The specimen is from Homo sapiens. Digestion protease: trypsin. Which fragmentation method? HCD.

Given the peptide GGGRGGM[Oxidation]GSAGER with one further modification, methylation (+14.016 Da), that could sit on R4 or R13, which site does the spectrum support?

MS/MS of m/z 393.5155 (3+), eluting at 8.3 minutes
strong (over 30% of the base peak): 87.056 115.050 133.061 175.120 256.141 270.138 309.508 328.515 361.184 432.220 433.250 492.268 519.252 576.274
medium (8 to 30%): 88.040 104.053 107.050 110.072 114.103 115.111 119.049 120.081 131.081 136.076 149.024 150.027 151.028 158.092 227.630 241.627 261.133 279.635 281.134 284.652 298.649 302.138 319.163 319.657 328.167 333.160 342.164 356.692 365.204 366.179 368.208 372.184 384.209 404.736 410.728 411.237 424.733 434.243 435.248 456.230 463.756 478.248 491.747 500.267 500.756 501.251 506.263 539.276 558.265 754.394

Answer: R4 (GGGR[Methyl]GGM[Oxidation]GSAGER). Judged by y3 at 361.184, y4 at 432.220 and y6 at 576.274, the fit is to R4 and not to R13.

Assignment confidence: 0.99
Labelled peaks: 87.06 a2, 104.05 Imm-M, 115.05 b2, 158.09 y1-NH3, 175.12 y1, 279.64 y6-H2O 2+, 302.14 b7 2+, 361.18 y3, 372.18 parent-CH4SO 3+, 432.22 y4, 456.23 b6, 519.25 y5, 558.27 y6-H2O, 576.27 y6